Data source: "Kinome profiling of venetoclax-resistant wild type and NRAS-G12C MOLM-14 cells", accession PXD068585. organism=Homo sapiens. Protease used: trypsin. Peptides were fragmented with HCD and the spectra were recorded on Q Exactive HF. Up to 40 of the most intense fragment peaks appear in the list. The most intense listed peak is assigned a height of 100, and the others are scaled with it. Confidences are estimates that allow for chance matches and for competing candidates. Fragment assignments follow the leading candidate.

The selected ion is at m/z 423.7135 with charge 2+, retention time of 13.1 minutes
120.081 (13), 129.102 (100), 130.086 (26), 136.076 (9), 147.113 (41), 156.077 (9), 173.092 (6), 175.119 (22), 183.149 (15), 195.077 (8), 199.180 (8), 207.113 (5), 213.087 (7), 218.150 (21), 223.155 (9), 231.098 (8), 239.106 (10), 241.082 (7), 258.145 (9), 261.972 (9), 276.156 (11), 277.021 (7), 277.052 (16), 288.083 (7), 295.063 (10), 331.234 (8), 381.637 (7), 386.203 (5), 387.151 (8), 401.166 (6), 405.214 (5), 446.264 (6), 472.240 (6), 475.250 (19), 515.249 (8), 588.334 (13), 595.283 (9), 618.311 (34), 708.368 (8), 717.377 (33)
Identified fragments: y1 147.113 | y2 276.156 | y4 475.250 | y5 588.334 | y6 717.377 | y1-H2O 129.102 | y1-NH3 130.086 | y2-H2O 258.145 | y3-H2O 386.203 | b2-H2O 241.082 | a2 231.098
Possible identities:
1) EELAQEK (prob. 98%)
Mods: none; Elemental formula: C35H59N9O15; Bonds covered: 5 of 6; Taxon: Homo sapiens
Likely also present: KVGDDIAK (2+), giving y2 218.150 | y3 331.234 | y4 446.264 | b5 515.249 | y6 618.311